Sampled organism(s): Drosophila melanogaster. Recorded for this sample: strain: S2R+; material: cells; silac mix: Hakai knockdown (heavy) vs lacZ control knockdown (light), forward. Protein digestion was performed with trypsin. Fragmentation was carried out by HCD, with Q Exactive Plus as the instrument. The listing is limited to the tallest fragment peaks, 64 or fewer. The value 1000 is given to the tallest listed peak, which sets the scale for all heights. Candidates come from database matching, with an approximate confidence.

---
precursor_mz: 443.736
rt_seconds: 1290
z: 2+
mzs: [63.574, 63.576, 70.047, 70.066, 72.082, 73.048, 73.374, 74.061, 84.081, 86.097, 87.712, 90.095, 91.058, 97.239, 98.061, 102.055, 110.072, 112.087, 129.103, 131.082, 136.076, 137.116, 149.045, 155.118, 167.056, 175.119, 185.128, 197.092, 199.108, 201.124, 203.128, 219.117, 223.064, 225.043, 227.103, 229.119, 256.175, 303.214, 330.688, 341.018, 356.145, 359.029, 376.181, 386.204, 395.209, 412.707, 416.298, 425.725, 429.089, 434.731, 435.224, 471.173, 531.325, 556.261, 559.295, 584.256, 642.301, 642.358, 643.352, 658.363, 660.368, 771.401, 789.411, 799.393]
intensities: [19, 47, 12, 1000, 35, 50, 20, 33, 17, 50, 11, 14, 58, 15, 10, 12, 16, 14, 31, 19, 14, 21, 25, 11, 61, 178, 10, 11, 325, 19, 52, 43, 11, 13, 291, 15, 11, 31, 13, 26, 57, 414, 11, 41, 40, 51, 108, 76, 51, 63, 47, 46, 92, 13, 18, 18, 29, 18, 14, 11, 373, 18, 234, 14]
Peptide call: PEEDLRK, probability 0.75
Precursor neutral mass: 885.457 Da
Labelled peaks: Imm-P 70.066 | Imm-K-NH3 84.081 | Imm-L/I 86.097 | Imm-E 102.055 | Imm-R-NH3 112.087 | y1-H2O 129.103 | a2 199.108 | internal DL-CO 201.124 | b2 227.103 | internal DL 229.119 | y2 303.214 | y5^2 330.688 | b3 356.145 | y6-H2O^2 386.204 | y6^2 395.209 | y3 416.298 | parent-H2O^2 434.731 | parent-NH3^2 435.224 | b4 471.173 | y4 531.325 | a5 556.261 | b5 584.256 | y5-H2O 642.358 | y5 660.368 | y6-H2O 771.401 | y6 789.411